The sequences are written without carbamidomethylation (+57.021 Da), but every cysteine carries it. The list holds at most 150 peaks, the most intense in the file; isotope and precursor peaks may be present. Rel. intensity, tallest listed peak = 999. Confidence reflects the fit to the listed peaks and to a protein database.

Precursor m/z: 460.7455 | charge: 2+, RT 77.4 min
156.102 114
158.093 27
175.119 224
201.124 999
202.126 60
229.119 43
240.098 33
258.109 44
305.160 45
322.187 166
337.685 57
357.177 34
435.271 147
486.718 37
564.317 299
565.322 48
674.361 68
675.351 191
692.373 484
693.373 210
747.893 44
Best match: DIQEIFR, 98%
Modifications: none | Monoisotopic mass: 919.4763 Da | Precursor mass error: +0.1 ppm | Matched intensity: 94% | Cleavages seen: 5 of 6 | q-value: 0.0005 | Residues the ladder does not order: D1-I2
Fragment matches: [(201.12, "a2"), (692.37, "y5"), (564.32, "y4"), (175.12, "y1"), (693.37, "y5 M+1"), (675.35, "y5-NH3"), (322.19, "y2"), (435.27, "y3"), (674.36, "y5-H2O"), (202.13, "a2 M+1"), (337.69, "y5-H2O 2+"), (565.32, "y4 M+1"), (305.16, "y2-NH3"), (258.11, "int(QE)"), (229.12, "b2"), (357.18, "b3"), (240.10, "int(QE-H2O)"), (158.09, "y1-NH3")]

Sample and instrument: Experimental condition: organism: Thalassiosira pseudonana; strain: CCMP1335; material: whole cells; treatment: cobalt added (no zinc); time: log phase; medium: EDTA-buffered trace metal seawater medium. Protease for the digest: trypsin. Note that the instrument was Q Exactive.